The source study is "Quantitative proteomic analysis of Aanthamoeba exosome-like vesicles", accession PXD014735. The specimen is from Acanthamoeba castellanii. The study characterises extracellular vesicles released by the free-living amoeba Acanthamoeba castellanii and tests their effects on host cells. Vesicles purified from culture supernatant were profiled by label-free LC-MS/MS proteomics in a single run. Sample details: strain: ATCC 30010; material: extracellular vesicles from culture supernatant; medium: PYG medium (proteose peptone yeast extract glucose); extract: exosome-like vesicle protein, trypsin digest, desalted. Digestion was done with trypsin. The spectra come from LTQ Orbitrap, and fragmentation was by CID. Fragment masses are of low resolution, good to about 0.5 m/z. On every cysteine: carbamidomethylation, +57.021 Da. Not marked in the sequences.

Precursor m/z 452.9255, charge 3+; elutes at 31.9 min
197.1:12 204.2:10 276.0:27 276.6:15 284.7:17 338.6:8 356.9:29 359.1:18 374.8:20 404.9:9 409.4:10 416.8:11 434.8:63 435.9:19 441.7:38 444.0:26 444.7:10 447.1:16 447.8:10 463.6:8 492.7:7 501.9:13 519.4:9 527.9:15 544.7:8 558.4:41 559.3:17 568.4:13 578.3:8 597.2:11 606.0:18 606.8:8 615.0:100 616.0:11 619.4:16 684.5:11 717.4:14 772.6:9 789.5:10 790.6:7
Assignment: KLLATFDQHVGK 0.99
Mods: none
Theoretical neutral mass: 1355.7561 Da
Precursor error: -1.1 ppm
Share of listed intensity explained: 37%
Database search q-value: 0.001
Protein match: linoleate 8R-lipoxygenase (ACA1_097600, L8GJT1)
Location: 842-853
Protein's organism: Acanthamoeba castellanii
Measured neutral mass: 1355.755 Da
Residues the ladder does not order: A4-D7, Q8-H9, G11-K12
Peak identities: 204.2 (y2), 568.4 (y5), 284.7 (y5^2), 501.9 (y9^2), 558.4 (y10^2), 615.0 (y11^2), 789.5 (b7), 527.9 (b9^2), 492.7 (y9-H2O^2), 409.4 (b4-NH3), 606.0 (b11^2 or y11-H2O^2), 447.1 (parent-H2O^3)